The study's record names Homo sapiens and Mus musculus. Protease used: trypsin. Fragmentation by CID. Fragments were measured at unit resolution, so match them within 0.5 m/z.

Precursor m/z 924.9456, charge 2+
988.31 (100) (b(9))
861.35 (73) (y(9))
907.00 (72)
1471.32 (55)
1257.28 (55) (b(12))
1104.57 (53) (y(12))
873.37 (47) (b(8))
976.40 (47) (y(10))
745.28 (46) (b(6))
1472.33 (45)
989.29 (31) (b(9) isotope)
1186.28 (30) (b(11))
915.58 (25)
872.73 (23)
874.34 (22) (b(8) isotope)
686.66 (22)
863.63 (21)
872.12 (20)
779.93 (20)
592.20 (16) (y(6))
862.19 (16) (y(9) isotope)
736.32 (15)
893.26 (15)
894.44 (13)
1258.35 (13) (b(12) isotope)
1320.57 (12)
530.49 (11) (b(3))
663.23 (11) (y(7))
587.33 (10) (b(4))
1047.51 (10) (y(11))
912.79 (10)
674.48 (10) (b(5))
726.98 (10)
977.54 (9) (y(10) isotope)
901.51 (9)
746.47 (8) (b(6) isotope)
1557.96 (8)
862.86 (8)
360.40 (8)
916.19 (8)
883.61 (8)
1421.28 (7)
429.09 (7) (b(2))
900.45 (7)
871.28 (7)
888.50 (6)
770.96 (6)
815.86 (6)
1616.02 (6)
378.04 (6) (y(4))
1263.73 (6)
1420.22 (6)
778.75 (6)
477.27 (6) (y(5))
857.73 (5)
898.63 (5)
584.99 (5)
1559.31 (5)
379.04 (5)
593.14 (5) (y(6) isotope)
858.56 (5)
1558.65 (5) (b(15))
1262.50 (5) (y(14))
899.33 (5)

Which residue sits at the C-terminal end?
S = serine.

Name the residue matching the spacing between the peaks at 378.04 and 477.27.
The residue matching the gap of 99.23 is valine (V), residue mass 99.07.

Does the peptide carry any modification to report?
Yes (a TMT 6/10/11-plex tag on the N-terminus).

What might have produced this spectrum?
(+229.16)-AQTGSAGADPTADVSGQS (prob. 0.99)

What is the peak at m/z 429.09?
mz=429.09; ion=b(2); description=the first 2 residues (AQ), charge 1+

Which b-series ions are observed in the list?
b2, b3, b4, b5, b6, b8, b9, b11, b12 and b15.

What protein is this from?
CLIP-associating protein 2 (Clasp2, Q8BRT1, Mus musculus), residues 1269 to 1286.